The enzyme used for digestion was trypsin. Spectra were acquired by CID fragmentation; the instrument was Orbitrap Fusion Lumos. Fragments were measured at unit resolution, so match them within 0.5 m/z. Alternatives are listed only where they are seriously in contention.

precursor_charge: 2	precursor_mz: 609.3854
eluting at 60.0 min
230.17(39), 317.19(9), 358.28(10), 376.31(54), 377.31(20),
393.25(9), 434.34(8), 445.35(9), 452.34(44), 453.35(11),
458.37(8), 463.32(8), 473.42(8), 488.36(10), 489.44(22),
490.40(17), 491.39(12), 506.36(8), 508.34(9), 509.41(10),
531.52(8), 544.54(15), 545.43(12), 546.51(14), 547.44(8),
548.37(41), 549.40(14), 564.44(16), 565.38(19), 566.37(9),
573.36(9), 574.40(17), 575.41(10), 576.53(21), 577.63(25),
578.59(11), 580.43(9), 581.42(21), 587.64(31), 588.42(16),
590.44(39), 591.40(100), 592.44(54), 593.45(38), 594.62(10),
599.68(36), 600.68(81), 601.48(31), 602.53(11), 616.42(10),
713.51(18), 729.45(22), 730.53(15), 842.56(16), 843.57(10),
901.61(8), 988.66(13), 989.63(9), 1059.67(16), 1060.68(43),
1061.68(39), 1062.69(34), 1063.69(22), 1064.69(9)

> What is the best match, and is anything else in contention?
  [TMT6plex]-SGNGAILK[TMT6plex] | very strong, 99%

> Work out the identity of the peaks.
b1 (317.19) | y1-H2O (358.28) | y1 (376.31) | b3 (488.36) | y2 (489.44) | precursor-H2O^2 (600.68) | b5 (616.42) | y5-NH3 (713.51) | b6 (729.45) | b7 (842.56) | b7 M+1 (843.57) | y7 (901.61)

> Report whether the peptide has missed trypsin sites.
It has none.

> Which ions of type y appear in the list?
y1, y2 and y7.

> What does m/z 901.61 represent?
It is y7 at m/z 901.61: the last 7 residues (GNGAILK), charge 1+.